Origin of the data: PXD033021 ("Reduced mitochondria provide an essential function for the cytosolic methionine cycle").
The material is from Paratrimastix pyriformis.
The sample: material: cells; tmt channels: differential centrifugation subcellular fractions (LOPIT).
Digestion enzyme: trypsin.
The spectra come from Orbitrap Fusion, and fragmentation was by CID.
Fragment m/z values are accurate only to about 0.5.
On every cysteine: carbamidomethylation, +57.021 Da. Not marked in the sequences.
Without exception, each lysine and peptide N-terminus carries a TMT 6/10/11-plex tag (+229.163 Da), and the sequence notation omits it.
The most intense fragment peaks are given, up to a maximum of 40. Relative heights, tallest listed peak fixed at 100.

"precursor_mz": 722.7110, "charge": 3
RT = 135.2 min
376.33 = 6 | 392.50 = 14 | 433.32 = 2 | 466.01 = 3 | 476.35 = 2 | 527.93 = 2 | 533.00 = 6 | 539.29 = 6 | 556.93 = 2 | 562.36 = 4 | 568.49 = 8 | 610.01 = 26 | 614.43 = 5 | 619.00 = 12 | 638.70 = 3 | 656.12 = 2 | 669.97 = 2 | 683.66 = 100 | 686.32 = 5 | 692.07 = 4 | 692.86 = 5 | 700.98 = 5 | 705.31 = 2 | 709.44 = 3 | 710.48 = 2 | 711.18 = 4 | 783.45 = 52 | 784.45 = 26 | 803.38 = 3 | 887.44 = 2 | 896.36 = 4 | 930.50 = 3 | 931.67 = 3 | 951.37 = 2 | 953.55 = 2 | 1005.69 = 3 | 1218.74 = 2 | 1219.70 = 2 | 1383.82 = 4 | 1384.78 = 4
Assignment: GEQDEYLATFPFYK (prob. 90%)
Modifications: only the fixed ones; Theoretical neutral mass: 2165.1087 Da; Precursor mass error: +1.2 ppm; Share of listed intensity explained: 79%; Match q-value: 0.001; Organism: Paratrimastix pyriformis
Fragment annotation: y1 376.33; y4^2 392.50; y5^2 466.01; b7^2 533.00; y2 539.29; b8^2 568.49; b9-H2O^2 610.01; b9^2 619.00; b10-H2O^2 683.66; y3 686.32; y4 783.45; y4 isotope 784.45; y5 930.50; b6 951.37; b10 1383.82